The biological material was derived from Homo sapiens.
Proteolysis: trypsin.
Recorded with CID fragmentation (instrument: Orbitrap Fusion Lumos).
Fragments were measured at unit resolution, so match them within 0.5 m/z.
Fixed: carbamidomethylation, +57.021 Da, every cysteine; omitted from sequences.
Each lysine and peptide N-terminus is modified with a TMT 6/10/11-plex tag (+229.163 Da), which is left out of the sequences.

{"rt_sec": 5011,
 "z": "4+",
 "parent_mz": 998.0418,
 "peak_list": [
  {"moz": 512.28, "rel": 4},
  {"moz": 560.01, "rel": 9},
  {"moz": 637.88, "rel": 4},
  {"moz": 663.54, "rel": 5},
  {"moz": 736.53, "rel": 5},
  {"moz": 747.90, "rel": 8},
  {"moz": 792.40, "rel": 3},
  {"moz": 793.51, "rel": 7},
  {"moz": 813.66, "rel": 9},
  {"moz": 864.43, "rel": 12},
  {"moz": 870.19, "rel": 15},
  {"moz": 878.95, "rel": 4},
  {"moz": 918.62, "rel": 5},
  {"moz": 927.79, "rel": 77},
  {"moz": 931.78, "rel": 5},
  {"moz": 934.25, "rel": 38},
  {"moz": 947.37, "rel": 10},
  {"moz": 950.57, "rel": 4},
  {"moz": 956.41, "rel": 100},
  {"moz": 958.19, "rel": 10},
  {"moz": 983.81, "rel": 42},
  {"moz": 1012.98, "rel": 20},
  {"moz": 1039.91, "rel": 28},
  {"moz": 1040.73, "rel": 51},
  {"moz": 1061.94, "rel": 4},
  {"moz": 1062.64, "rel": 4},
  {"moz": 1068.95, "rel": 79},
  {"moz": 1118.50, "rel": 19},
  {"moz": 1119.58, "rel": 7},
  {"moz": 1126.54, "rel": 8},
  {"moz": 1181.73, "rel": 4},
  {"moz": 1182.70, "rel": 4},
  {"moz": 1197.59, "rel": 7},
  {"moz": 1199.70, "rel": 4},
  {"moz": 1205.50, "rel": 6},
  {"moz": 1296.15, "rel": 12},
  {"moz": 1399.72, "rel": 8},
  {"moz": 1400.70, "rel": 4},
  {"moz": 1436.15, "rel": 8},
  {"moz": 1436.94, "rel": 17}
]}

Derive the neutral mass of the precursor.
Taking the proton mass 1.00728 off the m/z and then multiplying by 4 gives 3988.138 Da.

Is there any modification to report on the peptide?
No reportable modification.

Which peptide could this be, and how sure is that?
{"VHVSEEGTEPEAMLQVLGPKPALPAGTEDTAK": "99%"}

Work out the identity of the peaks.
560.01 = y9^2+, 663.54 = y4, 747.90 = b12^2+, 792.40 = y5, 813.66 = b13^2+, 864.43 = b20^3+, 870.19 = b14^2+, 878.95 = y13^2+, 927.79 = y14^2+, 931.78 = y23^3+, 934.25 = b15^2+, 950.57 = y7, 956.41 = y15^2+, 958.19 = b23^3+, 983.81 = b16^2+, 1012.98 = y16^2+, 1039.91 = b17^2+, 1068.95 = b18^2+, 1118.50 = y9, 1119.58 = y9 M+1, 1126.54 = y18^2+, 1197.59 = b9, 1296.15 = b20^2+, 1399.72 = y12, 1400.70 = y12 M+1, 1436.15 = b23^2+

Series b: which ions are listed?
b9, b12, b13, b14, b15, b16, b17, b18, b20 and b23.

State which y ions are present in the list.
y4, y5, y7, y9, y12, y13, y14, y15, y16, y18 and y23.

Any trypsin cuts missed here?
The peptide contains none.